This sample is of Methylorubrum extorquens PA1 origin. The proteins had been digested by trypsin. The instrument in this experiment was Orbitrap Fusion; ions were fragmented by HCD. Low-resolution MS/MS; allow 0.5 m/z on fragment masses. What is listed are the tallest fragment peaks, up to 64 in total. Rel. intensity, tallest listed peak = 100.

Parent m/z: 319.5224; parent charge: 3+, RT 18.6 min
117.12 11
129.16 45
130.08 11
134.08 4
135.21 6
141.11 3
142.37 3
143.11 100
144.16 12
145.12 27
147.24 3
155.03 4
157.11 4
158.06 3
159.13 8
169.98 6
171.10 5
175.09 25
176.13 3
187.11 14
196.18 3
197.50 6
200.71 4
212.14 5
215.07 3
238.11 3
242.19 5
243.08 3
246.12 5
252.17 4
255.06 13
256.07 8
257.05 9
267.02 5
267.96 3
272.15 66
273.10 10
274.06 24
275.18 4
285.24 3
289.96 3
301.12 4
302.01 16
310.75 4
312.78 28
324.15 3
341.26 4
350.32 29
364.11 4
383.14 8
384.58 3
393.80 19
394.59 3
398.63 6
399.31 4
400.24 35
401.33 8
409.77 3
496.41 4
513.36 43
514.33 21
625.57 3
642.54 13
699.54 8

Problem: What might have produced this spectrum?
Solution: GLSGELKPR
Confidence: 0.99

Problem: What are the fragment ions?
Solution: 143.11 = a2, 272.15 = y2, 513.36 = y4, 400.24 = y3, 350.32 = y6^2, 312.78 = y5-H2O^2, 175.09 = y1, 393.80 = y7^2, 255.06 = y2-NH3, 257.05 = y4^2 or y7-H2O^3, 401.33 = y3 iso1, 157.11 = y1-H2O

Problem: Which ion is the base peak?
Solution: The signal at m/z 143.11 corresponds to a2, namely the first 2 residues (GL), charge 1+, minus CO.